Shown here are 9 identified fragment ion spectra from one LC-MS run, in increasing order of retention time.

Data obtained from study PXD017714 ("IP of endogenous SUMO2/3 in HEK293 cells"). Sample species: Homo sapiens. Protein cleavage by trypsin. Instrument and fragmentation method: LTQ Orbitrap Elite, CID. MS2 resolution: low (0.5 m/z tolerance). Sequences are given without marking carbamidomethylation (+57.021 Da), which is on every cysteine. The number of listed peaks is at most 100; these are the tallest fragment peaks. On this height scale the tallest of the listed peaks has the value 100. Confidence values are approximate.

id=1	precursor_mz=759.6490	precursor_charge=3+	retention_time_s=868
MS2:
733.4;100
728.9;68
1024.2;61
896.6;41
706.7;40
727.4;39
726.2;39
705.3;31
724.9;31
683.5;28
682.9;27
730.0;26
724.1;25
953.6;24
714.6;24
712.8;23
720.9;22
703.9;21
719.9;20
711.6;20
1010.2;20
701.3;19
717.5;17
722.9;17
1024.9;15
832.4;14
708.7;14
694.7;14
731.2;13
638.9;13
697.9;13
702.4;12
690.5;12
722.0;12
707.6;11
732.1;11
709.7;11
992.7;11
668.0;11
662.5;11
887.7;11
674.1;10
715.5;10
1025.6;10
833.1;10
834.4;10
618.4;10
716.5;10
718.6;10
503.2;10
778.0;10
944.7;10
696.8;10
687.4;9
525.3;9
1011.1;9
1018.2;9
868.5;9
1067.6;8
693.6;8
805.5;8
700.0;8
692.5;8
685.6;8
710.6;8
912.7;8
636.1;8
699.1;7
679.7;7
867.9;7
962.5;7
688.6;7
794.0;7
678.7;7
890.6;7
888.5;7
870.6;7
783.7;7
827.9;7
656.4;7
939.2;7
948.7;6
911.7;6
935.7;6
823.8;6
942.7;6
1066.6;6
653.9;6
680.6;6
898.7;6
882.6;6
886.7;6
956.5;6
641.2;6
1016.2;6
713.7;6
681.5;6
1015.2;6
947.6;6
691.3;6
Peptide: EELNGAM(+15.99)EHTNSNESDSSPGR
How sure: 0.99
Elemental formula: C87H137N29O41S
Theoretical neutral mass: 2275.9247 Da
Precursor error: +0.2 ppm
Bonds covered: 9 of 20
Species: Homo sapiens
Fragment matches:
y5	503.2
y6	618.4
y7	705.3
y8	834.4
y15++	832.4
y16++	867.9
y17++	896.6
y18++	953.6
y19++	1010.2

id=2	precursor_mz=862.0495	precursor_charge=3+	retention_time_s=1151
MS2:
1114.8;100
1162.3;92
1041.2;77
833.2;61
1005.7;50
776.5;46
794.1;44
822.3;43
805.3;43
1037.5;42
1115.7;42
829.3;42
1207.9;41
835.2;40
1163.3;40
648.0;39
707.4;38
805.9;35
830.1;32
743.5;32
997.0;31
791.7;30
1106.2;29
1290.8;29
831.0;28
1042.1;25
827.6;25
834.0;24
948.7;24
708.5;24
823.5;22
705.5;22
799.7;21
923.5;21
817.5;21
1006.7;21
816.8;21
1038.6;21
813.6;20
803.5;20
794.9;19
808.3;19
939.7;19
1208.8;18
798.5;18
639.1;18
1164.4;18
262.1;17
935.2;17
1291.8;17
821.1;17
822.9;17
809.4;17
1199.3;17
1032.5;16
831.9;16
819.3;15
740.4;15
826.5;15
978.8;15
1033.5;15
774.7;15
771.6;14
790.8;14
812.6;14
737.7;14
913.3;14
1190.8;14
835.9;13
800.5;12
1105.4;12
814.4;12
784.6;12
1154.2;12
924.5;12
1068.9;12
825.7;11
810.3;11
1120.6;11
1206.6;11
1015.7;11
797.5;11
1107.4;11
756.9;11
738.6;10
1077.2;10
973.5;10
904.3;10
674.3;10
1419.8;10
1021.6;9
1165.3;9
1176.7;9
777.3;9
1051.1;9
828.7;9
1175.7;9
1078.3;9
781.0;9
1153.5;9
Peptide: VASVFANADKGDDEKNTDNSEDSR
How sure: 0.99
Elemental formula: C103H162N32O46
Theoretical neutral mass: 2583.1321 Da
Precursor error: -2.1 ppm
Bonds covered: 17 of 23
Species: Homo sapiens
Fragment matches:
y2	262.1
y6	707.4
y7	822.3
y8	923.5
y9	1037.5
y11++	648.0
y12++	705.5
y14++	791.7
y16++	913.3
y17++	948.7
y18++	1005.7
y19++	1041.2
y20++	1114.8
y21+++	776.5
y22++	1207.9
y23+++	829.3
b12	1175.7
b13	1290.8
b14	1419.8
b15++	774.7
b22++	1162.3
y20+++ or b8-NH3	743.5
b18++ or y17-H2O++	939.7
y8 iso1	924.5
y9 iso1	1038.6
b13 iso1	1291.8

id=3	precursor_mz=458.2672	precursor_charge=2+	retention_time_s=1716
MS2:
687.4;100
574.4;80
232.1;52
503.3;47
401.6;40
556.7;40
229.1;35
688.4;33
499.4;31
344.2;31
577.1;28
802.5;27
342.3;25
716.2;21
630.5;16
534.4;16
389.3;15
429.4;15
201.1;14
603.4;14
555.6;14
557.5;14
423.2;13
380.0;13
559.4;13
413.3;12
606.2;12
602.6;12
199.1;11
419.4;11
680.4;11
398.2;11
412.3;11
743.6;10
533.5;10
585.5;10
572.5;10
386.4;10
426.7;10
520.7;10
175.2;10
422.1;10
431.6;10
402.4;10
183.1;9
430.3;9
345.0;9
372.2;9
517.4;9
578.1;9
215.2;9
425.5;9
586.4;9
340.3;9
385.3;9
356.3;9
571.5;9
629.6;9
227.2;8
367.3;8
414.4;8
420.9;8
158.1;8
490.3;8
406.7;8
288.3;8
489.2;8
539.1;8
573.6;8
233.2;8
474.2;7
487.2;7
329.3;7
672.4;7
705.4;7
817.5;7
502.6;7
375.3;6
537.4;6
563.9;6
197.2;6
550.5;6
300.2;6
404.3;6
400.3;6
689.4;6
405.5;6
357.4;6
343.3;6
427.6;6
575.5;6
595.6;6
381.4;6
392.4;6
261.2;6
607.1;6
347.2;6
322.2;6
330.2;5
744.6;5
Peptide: IDIANTLR
How sure: 0.99
Elemental formula: C39H70N12O13
Theoretical neutral mass: 914.5185 Da
Precursor error: +1.4 ppm
Bonds covered: 7 of 7
Species: Homo sapiens
Fragment matches:
y1	175.2
y2	288.3
y3	389.3
y4	503.3
y5	574.4
y6	687.4
y6++	344.2
y7	802.5
y7++	401.6
b2	229.1
b3	342.3
b4	413.3
y1-NH3	158.1
y3-NH3	372.2
a2	201.1
y5 iso1	575.5
y6 iso1	688.4

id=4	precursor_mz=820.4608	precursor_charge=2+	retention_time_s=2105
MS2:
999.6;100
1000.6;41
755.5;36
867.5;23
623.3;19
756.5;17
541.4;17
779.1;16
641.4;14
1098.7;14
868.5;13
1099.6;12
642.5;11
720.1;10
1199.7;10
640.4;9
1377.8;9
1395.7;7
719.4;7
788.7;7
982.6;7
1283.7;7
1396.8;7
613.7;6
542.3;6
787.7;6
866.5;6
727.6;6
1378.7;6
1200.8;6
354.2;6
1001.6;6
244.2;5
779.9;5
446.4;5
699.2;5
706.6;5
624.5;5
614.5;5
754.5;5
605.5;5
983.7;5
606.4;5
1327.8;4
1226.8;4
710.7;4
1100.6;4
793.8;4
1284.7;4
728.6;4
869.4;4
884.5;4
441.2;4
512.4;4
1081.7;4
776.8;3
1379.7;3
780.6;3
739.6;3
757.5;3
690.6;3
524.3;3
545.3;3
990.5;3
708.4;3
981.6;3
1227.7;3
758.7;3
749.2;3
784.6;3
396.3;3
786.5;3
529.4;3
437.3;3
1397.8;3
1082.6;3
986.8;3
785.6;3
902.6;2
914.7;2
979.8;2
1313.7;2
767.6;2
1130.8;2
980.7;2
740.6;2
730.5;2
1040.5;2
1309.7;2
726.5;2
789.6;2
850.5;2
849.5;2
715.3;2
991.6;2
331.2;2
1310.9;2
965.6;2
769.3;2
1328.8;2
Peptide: SPQQTVPYVVPLSPK
How sure: 0.99
Elemental formula: C76H122N18O22
Theoretical neutral mass: 1638.8981 Da
Precursor error: +5.4 ppm
Bonds covered: 10 of 14
Species: Homo sapiens
Fragment matches:
y2	244.2
y3	331.2
y5	541.4
y6	640.4
y7	739.6
y8	902.6
y9	999.6
y10	1098.7
y11	1199.7
y12	1327.8
b4	441.2
b5	542.3
b6	641.4
b10	1099.6
y9-H2O	981.6
b6-H2O	623.3
b10 iso1	1100.6
y11 iso1	1200.8
y12 iso1	1328.8

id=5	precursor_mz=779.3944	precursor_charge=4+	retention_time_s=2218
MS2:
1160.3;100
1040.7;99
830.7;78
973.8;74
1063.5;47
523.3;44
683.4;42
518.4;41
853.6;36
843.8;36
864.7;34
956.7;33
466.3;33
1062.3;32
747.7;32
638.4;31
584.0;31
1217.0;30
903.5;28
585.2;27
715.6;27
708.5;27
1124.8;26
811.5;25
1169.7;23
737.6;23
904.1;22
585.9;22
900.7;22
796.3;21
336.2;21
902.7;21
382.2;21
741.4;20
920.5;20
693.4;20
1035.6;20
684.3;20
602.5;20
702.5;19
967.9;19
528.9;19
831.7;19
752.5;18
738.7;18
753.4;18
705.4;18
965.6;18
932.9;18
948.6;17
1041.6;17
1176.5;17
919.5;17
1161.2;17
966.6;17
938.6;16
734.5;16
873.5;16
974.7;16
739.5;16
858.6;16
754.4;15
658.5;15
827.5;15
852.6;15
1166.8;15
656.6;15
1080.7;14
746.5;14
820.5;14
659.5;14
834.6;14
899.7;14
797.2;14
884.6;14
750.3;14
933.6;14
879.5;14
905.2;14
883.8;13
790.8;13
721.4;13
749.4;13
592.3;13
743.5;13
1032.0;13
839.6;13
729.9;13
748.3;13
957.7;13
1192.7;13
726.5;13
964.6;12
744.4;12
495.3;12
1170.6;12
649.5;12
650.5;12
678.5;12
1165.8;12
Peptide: SFREPAPAEALPQQYPEPAPAALCGPPPR
How sure: 0.90
Elemental formula: C140H212N38O41S
Theoretical neutral mass: 3113.5393 Da
Precursor error: +3.0 ppm
Bonds covered: 11 of 28
Species: Homo sapiens
Fragment matches:
y4	466.3
y5	523.3
y6	683.4
y7	796.3
y9	938.6
y10	1035.6
y10++	518.4
y14++	715.6
y18++	973.8
y22++	1165.8
b11	1169.7
b15++	843.8
b17++	956.7
b19++	1040.7
b21++	1124.8
b22++	1160.3
b23++	1217.0
y6 iso1	684.3
b11 iso1	1170.6

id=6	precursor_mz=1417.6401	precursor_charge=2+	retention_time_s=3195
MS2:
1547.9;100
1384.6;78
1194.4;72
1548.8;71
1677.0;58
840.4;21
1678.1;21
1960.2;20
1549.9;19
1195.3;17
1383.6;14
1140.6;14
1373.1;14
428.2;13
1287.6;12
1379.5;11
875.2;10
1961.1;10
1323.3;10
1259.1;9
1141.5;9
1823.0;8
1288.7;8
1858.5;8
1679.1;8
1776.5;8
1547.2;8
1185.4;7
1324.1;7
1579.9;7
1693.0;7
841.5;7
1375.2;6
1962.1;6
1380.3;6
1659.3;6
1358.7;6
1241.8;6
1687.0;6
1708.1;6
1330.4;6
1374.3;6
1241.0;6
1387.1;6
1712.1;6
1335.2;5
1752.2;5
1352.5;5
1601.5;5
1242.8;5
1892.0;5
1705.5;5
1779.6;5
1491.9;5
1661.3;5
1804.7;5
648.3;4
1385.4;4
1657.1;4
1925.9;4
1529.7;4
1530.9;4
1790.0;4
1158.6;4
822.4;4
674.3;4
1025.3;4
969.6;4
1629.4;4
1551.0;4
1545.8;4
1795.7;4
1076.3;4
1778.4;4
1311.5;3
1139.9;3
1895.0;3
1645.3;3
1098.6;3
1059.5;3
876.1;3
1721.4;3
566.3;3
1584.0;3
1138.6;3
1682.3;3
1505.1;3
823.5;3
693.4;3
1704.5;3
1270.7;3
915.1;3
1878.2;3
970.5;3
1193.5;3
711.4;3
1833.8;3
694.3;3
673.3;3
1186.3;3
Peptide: (+42.01)-M(+15.99)EEPQSDPSVEPPLSQETFSDLWK
How sure: 0.90
Elemental formula: C124H184N28O46S
Theoretical neutral mass: 2833.2640 Da
Precursor error: +0.6 ppm
Bonds covered: 9 of 23
Species: Homo sapiens
Fragment matches:
y5	648.3
y13	1547.9
y14	1677.0
y17	1960.2
y21++	1194.4
y23++	1323.3
b5	673.3
b7	875.2
b9	1059.5
b10	1158.6
b11	1287.6
b12	1384.6
y3-H2O	428.2
b10-H2O	1140.6
b11-NH3	1270.7
b7 iso1	876.1
b11 iso1	1288.7
y13 iso1	1548.8
y14 iso1	1678.1
y17 iso1	1961.1

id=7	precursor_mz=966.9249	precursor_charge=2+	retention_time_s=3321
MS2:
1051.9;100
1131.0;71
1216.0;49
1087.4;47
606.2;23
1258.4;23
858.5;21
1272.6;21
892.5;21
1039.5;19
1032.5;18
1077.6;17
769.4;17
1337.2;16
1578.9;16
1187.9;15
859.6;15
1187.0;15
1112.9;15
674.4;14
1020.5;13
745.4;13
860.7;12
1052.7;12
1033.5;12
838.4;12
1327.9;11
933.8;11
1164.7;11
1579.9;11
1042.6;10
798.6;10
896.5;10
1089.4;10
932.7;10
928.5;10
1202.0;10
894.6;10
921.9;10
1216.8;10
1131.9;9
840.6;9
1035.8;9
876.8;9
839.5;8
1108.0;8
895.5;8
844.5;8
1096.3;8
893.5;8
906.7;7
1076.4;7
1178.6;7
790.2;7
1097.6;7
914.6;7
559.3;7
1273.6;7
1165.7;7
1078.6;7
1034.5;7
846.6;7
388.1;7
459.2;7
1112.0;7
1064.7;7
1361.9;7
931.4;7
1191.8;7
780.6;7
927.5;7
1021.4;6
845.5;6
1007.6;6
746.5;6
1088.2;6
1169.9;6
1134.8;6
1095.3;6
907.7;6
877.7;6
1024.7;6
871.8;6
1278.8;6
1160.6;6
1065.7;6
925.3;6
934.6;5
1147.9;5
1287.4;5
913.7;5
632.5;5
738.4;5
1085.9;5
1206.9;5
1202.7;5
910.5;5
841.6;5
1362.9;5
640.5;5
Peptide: (-17.03)-QEM(+15.99)AFYSLPEFEEWK
How sure: 0.90
Elemental formula: C91H121N17O28S
Theoretical neutral mass: 1931.8288 Da
Precursor error: +3.4 ppm
Bonds covered: 6 of 14
Species: Homo sapiens
Fragment matches:
y5	738.4
y8	1077.6
y9	1164.7
y10	1327.9
b3	388.1
b4	459.2
b5	606.2
b6	769.4
b7-H2O	838.4
b10-NH3	1178.6
b7-H2O iso1	839.5
y8 iso1	1078.6
y9 iso1	1165.7

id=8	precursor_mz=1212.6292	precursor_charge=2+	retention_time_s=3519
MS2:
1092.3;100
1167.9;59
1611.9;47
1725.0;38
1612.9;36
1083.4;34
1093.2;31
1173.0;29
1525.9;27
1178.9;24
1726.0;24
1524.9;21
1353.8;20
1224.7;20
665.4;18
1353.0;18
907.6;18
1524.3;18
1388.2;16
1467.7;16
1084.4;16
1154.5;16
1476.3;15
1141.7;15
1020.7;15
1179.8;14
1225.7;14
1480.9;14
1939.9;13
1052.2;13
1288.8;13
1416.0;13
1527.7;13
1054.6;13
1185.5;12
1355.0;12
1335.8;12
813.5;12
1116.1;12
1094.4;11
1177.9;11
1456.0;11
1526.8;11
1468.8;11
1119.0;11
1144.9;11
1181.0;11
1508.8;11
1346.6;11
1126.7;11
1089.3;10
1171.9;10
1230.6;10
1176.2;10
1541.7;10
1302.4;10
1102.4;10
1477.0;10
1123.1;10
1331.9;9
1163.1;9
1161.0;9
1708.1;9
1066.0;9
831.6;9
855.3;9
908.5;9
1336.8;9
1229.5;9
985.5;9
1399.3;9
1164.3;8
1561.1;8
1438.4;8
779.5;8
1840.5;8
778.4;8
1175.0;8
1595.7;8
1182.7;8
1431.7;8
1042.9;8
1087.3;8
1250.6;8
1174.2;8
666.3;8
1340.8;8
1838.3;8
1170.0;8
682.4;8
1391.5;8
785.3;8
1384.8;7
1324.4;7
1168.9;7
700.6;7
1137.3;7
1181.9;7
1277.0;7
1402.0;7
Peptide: QIPFTILSGDQGFLELENQFK
How sure: 0.99
Elemental formula: C112H170N26O34
Theoretical neutral mass: 2423.2373 Da
Precursor error: +2.7 ppm
Bonds covered: 11 of 20
Species: Homo sapiens
Fragment matches:
y5	665.4
y6	778.4
y7	907.6
y8	1020.7
y9	1167.9
y10	1224.7
y12	1467.7
y13	1524.9
y14	1611.9
y15	1725.0
y19++	1092.3
b6	700.6
b7	813.5
y11-NH3	1335.8
y19-H2O++	1083.4
b6-H2O	682.4
b10-H2O	1054.6
b11-H2O	1182.7
y5 iso1	666.3
y7 iso1	908.5
y9 iso1	1168.9
y10 iso1	1225.7
y11-NH3 iso1	1336.8
y12 iso1	1468.8
y14 iso1	1612.9
y15 iso1	1726.0

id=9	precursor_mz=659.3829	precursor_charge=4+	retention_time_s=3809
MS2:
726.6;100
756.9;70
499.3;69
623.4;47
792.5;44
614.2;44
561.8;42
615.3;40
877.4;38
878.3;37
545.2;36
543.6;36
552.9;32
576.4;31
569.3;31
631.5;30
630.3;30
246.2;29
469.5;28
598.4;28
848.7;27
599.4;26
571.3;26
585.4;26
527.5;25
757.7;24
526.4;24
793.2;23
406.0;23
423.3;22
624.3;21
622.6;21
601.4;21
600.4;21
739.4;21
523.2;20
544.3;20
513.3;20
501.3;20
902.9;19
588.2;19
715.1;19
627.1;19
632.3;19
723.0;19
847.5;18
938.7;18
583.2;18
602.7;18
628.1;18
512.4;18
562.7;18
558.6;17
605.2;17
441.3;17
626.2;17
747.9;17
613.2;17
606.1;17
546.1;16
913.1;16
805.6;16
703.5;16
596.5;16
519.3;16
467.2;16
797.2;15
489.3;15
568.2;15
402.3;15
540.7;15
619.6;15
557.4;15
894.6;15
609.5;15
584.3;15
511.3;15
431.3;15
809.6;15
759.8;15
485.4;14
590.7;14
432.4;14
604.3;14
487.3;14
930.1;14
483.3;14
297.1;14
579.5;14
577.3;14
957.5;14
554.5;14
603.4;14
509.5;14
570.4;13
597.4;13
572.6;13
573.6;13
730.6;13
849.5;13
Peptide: LSTGPALVAAGLAPAEVVVATVASSGVVK
How sure: 0.99
Elemental formula: C118H204N30O37
Theoretical neutral mass: 2633.5004 Da
Precursor error: +0.8 ppm
Bonds covered: 13 of 28
Species: Homo sapiens
Fragment matches:
y2	246.2
y4	402.3
y5	489.3
y6	576.4
y9	847.5
y16++	756.9
y17++	792.5
y19++	877.4
y20++	913.1
b6	527.5
b8	739.4
b11	938.7
b18++	809.6
b20++	894.6
y6 iso1	577.3